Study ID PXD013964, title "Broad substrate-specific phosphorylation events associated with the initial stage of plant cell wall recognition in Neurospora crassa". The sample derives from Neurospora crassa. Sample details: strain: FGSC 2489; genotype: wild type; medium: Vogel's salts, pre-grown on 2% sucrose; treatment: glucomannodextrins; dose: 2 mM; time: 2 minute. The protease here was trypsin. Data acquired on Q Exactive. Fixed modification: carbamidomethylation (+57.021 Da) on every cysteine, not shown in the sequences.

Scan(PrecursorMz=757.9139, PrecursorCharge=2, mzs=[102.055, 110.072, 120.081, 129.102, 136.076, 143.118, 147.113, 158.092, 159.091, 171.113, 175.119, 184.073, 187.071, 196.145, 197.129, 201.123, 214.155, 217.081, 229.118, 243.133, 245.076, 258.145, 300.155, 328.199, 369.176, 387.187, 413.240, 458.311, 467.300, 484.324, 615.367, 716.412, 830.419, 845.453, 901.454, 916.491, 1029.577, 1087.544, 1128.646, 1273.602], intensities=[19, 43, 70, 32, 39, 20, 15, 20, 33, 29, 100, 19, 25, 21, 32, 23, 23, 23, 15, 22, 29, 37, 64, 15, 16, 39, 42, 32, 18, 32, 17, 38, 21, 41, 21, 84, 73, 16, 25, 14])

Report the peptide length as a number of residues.
Peptide length = 14 residues.

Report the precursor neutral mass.
By the relation M = (m/z − 1.00728) × 2, M is 1513.813 Da.

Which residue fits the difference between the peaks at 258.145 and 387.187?
The spacing comes out at 129.042. That corresponds to glutamate (E), residue mass 129.043.

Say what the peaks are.
175.119 → y1+
916.491 → y8+
1029.577 → y9+
300.155 → internal GIE
413.240 → internal EVLA
845.453 → y7+
387.187 → b4+
716.412 → y6+
258.145 → b3+
484.324 → y4+
197.129 → internal PV
171.113 → internal GI
1128.646 → y10+
201.123 → internal EV-CO
243.133 → internal IE
158.092 → y1-NH3+
143.118 → internal GI-CO
102.055 → E immonium
467.300 → y4-NH3+
615.367 → y5+
369.176 → b4-H2O+
229.118 → internal EV

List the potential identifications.
1. SGIEVLAETMPVLR (0.99)

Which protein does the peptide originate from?
L-lactate dehydrogenase (cytochrome) (NCU08272, Q7S8J5), residues 367 to 380.

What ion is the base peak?
The peak at m/z 175.119 comes from y1+, that is, the last residue (R), charge 1+.

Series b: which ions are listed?
b3 and b4.

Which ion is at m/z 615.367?
m/z 615.367 corresponds to y5+, i.e. the last 5 residues (MPVLR), charge 1+.